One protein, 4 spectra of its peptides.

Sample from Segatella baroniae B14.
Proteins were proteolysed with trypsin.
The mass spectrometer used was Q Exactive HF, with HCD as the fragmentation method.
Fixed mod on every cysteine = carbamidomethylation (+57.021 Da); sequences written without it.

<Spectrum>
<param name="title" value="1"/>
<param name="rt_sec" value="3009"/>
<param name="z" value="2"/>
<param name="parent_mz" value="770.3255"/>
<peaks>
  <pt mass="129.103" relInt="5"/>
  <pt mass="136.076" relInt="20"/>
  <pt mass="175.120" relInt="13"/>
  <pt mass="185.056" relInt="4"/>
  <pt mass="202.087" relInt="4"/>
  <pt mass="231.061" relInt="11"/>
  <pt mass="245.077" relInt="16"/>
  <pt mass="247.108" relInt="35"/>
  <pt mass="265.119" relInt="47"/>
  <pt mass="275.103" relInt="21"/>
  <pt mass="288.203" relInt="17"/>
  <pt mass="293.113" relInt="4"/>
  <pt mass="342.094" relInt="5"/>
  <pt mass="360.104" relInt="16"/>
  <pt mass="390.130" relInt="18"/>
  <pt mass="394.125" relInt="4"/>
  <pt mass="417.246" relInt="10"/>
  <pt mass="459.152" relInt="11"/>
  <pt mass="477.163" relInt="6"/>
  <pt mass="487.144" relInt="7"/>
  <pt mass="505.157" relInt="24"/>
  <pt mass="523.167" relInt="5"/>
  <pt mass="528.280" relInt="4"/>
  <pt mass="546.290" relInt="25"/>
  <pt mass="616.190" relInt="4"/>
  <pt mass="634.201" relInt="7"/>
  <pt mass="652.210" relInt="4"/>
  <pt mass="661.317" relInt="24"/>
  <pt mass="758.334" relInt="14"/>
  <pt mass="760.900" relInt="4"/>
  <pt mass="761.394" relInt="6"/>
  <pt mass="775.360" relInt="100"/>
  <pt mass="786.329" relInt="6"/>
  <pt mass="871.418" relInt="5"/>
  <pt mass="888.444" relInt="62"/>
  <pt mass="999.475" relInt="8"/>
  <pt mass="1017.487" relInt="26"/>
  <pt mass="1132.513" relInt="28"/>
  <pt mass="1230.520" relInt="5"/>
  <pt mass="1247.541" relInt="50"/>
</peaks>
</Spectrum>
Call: EYDDEINDEELR (very high)
Peak labels:
775.36  y6
888.44  y7
1247.54  y10
265.12  a2
1132.51  y9
1017.49  y8
546.29  y4
505.16  b4-H2O
661.32  y5
275.10  b2-H2O
136.08  Imm-Y
390.13  b3-H2O
288.20  y2
360.10  internal-DDE
245.08  internal-DE
758.33  y6-NH3
175.12  y1
231.06  internal-DD
417.25  y3
999.48  y8-H2O
634.20  b5-H2O
523.17  b4
871.42  y7-NH3
342.09  internal-DDE-H2O
1230.52  y10-NH3
528.28  y4-H2O
293.11  b2
652.21  b5
394.13  internal-YDD

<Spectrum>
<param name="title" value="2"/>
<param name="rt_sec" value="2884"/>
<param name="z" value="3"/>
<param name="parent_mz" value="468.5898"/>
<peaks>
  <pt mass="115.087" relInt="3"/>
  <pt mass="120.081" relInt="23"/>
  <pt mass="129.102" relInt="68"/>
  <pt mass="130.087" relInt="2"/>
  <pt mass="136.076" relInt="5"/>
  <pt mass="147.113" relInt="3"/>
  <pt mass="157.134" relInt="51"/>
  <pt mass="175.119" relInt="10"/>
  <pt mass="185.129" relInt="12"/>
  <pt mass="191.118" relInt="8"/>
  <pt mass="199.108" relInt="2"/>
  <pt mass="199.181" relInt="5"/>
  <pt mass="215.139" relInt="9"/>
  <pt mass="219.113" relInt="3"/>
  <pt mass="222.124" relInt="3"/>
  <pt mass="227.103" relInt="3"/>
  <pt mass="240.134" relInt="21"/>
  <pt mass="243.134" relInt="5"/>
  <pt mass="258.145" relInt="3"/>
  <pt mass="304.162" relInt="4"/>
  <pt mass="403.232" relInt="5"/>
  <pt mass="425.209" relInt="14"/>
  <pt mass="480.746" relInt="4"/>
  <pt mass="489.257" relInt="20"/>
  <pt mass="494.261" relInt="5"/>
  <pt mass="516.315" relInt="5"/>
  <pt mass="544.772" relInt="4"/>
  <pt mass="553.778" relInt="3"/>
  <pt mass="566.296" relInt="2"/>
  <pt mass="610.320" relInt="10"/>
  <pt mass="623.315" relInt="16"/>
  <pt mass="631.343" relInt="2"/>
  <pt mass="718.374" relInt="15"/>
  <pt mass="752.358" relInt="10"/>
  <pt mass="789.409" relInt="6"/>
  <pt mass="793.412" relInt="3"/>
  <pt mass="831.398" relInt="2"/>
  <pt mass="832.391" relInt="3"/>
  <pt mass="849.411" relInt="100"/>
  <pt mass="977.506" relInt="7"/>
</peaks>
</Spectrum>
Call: ALLEKPEGYVER (very high)
Peak labels:
849.41  y7
157.13  a2
240.13  internal-EK-H2O
489.26  y8^2+
623.32  y5
425.21  y7^2+
185.13  b2
175.12  y1
752.36  y6
610.32  y10^2+
215.14  internal-LE-CO
977.51  y8
136.08  Imm-Y
243.13  internal-LE
403.23  y3
480.75  y8-NH3^2+
304.16  y2
544.77  y9-H2O^2+
553.78  y9^2+
832.39  y7-NH3
227.10  internal-PE
258.15  internal-EK
831.40  y7-H2O
199.11  internal-PE-CO
566.30  y4
Probable co-eluting peptide: FASDVLER (2+, m/z 468.74): b2 219.11, y4 516.32, y5 631.34, y6 718.37, y7 789.41

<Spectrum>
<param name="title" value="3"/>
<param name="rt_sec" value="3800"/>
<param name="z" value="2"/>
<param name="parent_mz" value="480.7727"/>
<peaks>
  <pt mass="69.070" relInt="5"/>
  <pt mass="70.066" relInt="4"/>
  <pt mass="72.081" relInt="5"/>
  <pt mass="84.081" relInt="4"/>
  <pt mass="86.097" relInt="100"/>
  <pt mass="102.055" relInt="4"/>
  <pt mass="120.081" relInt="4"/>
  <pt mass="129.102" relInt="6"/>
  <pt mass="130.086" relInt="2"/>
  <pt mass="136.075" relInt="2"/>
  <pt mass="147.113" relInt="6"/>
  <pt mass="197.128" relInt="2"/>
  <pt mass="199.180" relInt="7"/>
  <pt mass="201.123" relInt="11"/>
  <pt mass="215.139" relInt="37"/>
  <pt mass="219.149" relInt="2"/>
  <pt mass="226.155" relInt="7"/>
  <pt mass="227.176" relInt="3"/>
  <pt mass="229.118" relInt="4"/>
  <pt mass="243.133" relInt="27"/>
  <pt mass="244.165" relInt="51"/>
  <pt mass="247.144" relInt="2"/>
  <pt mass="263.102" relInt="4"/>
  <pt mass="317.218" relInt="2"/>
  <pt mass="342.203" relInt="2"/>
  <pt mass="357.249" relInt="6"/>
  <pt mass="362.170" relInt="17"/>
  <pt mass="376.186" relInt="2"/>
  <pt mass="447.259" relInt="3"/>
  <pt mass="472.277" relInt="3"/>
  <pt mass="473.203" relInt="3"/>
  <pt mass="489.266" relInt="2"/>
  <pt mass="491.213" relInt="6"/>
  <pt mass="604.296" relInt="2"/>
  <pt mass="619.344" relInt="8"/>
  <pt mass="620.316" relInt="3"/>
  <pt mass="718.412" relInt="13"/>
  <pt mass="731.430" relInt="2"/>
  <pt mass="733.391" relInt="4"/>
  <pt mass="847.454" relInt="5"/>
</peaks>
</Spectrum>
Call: IEVFDIPK (very high)
Peak labels:
86.10  Imm-L/I
244.17  y2
215.14  a2
243.13  b2
362.17  internal-VFD
718.41  y6
201.12  internal-EV-CO
619.34  y5
226.16  y2-H2O
491.21  internal-EVFD
357.25  y3
129.10  y1-H2O
147.11  y1
72.08  Imm-V
847.45  y7
70.07  Imm-P
229.12  internal-EV
120.08  Imm-F
263.10  internal-FD
102.06  Imm-E
84.08  Imm-K-NH3
472.28  y4
489.27  b4
247.14  internal-VF
604.30  b5
342.20  b3
376.19  internal-EVF
130.09  y1-NH3
219.15  internal-VF-CO

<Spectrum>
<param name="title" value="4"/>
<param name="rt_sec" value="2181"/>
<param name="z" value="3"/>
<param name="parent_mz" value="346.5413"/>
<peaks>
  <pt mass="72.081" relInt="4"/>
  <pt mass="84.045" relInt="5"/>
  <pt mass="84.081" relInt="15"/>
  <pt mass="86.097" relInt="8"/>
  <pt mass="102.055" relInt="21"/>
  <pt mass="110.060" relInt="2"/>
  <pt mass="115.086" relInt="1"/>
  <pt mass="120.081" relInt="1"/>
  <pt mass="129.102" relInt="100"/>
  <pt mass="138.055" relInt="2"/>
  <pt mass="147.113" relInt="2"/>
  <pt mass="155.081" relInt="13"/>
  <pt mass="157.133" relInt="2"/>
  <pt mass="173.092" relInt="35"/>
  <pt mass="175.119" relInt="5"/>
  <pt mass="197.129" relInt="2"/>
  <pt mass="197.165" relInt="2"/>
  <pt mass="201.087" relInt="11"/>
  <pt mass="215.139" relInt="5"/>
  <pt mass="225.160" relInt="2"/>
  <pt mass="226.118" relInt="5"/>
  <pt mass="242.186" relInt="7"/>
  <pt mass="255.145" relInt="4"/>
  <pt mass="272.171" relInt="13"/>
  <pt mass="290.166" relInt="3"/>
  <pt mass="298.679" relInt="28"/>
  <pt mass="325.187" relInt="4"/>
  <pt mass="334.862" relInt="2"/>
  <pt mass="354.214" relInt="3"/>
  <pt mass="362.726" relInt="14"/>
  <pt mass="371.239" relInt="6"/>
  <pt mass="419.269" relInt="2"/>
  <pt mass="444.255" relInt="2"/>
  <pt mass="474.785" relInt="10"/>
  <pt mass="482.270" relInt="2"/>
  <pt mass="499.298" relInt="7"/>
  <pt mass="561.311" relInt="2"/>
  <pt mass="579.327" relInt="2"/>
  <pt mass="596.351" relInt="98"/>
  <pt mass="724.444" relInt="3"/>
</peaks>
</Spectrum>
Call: AELKPQVPR (very high)
Peak labels:
596.35  y5
173.09  a2
298.68  y5^2+
102.06  Imm-E
84.08  Imm-K-NH3
362.73  y6^2+
272.17  y2
201.09  b2
474.79  y8-H2O^2+
86.10  Imm-L/I
242.19  internal-LK
499.30  y4
371.24  y3
84.05  Imm-E-H2O
226.12  internal-PQ
175.12  y1
72.08  Imm-V
325.19  b6-H2O^2+
255.15  y2-NH3
724.44  y6
290.17  y5-NH3^2+
354.21  y3-NH3
579.33  y5-NH3
419.27  y7^2+
197.13  internal-VP
482.27  y4-NH3

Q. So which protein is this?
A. Polyribonucleotide nucleotidyltransferase (pnp, D8DXI4).

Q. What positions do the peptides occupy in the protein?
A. EYDDEINDEELR (224-235), AELKPQVPR (546-554), IEVFDIPK (555-562), ALLEKPEGYVER (696-707).

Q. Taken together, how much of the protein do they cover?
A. The covered part amounts to 41 of 739 residues (6%).